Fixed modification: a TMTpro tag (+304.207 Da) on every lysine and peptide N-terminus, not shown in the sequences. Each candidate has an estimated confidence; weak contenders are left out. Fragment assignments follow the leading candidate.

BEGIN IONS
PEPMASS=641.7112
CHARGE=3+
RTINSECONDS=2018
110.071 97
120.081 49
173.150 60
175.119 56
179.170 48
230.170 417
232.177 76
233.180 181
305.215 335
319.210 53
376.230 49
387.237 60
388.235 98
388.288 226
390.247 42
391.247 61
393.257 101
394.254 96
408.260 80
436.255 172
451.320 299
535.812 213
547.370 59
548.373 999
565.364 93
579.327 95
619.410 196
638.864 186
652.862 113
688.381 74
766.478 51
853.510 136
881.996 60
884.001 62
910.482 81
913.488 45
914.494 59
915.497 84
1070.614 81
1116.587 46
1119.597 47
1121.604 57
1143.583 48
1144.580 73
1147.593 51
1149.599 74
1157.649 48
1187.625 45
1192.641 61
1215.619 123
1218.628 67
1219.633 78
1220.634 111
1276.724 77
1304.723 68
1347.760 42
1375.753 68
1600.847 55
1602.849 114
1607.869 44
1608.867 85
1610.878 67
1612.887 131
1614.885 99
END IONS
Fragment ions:
| m/z | ion |
|---|---|
| 120.08 | immonium F |
| 305.22 | intact tag |
| 408.26 | a1 |
| 436.26 | b1 |
| 451.32 | y1 |
| 535.81 | b4 2+ |
| 548.37 | y2 |
| 579.33 | b5 2+ |
| 619.41 | y3 |
| 652.86 | b6 2+ |
| 688.38 | b7 2+ |
| 766.48 | y4 |
| 853.51 | y5 |
| 1070.61 | b4 |
| 1157.65 | b5 |
| 1276.72 | a6 |
| 1304.72 | b6 |
| 1347.76 | a7 |
| 1375.75 | b7 |
Best candidate: MKSDSFAPK
Estimated probability: 0.99
Modified residues: only the fixed ones
Elemental formula: C68[13C]21H146N14[15N]6O23S
Intensity explained: 45%
Bond coverage: 6 of 8
Protein: Thyroid hormone receptor-associated protein 3 (THRAP3, Q9Y2W1)
Organism: Homo sapiens
Precursor neutral mass: 1922.112 Da
Order not fixed by the main ion series: K2-D4

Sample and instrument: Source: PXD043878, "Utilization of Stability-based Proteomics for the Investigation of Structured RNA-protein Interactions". Organism(s): Homo sapiens. Conditions of this sample: strain: LNCaP; material: nuclear lysate. Proteins were cut into peptides with trypsin. Setup: Orbitrap Exploris 480, HCD.